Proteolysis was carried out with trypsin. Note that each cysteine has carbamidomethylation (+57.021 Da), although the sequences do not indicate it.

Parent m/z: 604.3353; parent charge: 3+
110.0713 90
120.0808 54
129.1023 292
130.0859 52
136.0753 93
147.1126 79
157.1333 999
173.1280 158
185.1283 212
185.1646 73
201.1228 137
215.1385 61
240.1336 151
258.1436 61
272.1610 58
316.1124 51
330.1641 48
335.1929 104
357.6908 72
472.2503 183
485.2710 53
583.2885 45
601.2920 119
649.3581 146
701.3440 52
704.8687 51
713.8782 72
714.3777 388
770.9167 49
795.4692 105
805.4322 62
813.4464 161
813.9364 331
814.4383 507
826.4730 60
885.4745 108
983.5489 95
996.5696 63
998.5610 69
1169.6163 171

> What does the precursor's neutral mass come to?
It comes to 1809.984 Da, via (m/z − 1.00728) × 3.

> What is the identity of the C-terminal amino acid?
It is lysine (K).

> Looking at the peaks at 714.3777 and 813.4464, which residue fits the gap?
Measured gap 99.0687 versus residue mass 99.0684: a match to valine (V).

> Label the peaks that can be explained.
147.1126 is y1+ | 335.1929 is y3+ | 472.2503 is y4+ | 601.2920 is y5+ | 714.3777 is y6+ | 357.6908 is y6++ | 813.4464 is y7+ | 983.5489 is y9+ | 1169.6163 is y11+ | 649.3581 is y12++ | 713.8782 is y13++ | 813.9364 is y15++ | 185.1283 is b2+ | 272.1610 is b3+ | 885.4745 is b9+ | 998.5610 is b10+ | 129.1023 is y1-H2O+ | 130.0859 is y1-NH3+ | 583.2885 is y5-H2O+ | 704.8687 is y13-H2O++ | 805.4322 is y15-NH3++ | 157.1333 is a2+ | 173.1280 is IS-CO internal | 201.1228 is IS internal | 240.1336 is EK-H2O internal | 258.1436 is EK internal | 330.1641 is SLE internal | 110.0713 is immonium H | 814.4383 is y15++ 13C

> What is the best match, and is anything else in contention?
AISLEKGEGLVLEHSTK
Estimated probability: 99%

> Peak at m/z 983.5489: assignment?
m/z 983.5489 is due to y9+, that is, the last 9 residues (GLVLEHSTK), charge 1+.

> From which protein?
Amino acid transporter heavy chain SLC3A1 (Slc3a1, Q91WV7), residues 637 to 653.

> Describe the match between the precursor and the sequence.
Using the theoretical m/z of 604.3352, one obtains an error of +0.2 ppm.

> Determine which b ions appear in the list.
b2, b3, b9 and b10.